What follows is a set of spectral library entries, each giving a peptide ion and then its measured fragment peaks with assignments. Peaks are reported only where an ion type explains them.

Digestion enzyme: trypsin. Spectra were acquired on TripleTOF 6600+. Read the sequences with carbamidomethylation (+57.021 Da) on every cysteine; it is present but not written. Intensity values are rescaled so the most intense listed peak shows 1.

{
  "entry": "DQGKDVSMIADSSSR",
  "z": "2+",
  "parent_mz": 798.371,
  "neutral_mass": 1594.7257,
  "data": [[544.233,0.04,"b5"],[622.280,0.07,"y6"],[676.825,0.05,"y13(2+)"],[735.358,0.04,"y7"],[740.870,0.04,"y14(2+)"],[866.417,0.04,"y8"],[953.436,0.04,"y9"],[1160.524,0.02,"b11"],[1352.635,0.05,"y13"],[1595.737,1.00,"precursor"]]
}
Confidence: 99%